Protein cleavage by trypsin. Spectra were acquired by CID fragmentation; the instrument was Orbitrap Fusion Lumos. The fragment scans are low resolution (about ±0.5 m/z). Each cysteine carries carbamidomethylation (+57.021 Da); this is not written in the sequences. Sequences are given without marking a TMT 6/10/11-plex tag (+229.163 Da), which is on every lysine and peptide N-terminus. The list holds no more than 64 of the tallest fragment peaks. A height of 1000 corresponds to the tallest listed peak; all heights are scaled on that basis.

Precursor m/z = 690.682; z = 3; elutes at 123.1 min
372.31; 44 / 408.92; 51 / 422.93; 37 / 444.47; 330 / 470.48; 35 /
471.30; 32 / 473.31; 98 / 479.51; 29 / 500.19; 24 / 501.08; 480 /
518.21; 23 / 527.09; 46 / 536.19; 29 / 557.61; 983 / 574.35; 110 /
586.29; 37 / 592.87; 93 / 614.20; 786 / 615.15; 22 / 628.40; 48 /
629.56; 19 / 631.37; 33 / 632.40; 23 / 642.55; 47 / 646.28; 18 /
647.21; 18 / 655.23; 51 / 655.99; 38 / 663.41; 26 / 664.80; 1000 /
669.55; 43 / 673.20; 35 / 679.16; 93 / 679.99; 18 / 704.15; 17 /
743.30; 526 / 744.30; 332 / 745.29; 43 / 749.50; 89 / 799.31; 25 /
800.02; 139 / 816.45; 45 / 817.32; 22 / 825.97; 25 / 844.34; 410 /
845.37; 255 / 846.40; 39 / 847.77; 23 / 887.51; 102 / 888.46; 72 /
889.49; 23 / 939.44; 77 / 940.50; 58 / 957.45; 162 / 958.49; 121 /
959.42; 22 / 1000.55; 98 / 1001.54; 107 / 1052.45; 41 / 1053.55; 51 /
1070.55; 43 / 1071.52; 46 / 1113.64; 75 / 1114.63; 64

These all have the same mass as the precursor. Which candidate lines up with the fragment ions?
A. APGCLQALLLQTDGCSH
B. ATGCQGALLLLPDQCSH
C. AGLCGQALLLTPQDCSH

Choose C, AGLCGQALLLTPQDCSH.

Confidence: confident
Peak assignments: b7²⁺ = 444.47; y4-H2O = 500.19; b8²⁺ = 501.08; y4 = 518.21; b9²⁺ = 557.61; b10²⁺ = 614.20; b4 = 631.37; y5 = 646.28; b11²⁺ = 664.80; y6 = 743.30; y6 iso1 = 744.30; b6 = 816.45; b6 iso1 = 817.32; y7 = 844.34; y7 iso1 = 845.37; b7 = 887.51; b7 iso1 = 888.46; y8-H2O = 939.44; y8-H2O iso1 = 940.50; y8 = 957.45; y8 iso1 = 958.49; b8 = 1000.55; y9-H2O = 1052.45; y9 = 1070.55; b9 = 1113.64; b9 iso1 = 1114.63